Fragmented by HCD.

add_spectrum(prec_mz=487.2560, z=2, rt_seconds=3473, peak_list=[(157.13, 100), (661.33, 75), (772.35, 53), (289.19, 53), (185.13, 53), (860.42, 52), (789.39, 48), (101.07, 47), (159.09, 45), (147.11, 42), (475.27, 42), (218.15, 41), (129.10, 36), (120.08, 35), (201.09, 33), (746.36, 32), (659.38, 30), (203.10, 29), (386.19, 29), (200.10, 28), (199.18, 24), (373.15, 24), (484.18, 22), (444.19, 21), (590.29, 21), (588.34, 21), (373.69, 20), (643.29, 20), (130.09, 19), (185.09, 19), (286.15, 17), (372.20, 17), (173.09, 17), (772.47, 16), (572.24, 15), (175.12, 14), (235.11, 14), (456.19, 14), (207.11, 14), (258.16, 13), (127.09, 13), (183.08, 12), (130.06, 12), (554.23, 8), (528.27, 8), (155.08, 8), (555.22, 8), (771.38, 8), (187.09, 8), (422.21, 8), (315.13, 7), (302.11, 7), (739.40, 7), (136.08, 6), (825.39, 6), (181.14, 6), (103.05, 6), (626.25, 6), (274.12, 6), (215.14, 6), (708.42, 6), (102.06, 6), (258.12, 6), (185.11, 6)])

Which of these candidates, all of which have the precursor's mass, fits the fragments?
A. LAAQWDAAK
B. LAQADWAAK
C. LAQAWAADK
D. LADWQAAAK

Answer: B

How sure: fairly high
Fragment assignments:
m/z 101.07: imm Q
m/z 129.10: y1-H2O
m/z 130.09: y1-NH3
m/z 147.11: y1
m/z 157.13: a2
m/z 159.09: imm W
m/z 185.13: b2
m/z 200.10: internal AQ
m/z 218.15: y2
m/z 258.12: internal WA
m/z 274.12: internal DW-CO
m/z 289.19: y3
m/z 302.11: internal DW
m/z 315.13: internal QAD
m/z 386.19: y7-H2O^2
m/z 444.19: internal ADWA
m/z 475.27: y4
m/z 590.29: y5
m/z 661.33: y6
m/z 771.38: y7-H2O
m/z 789.39: y7
m/z 860.42: y8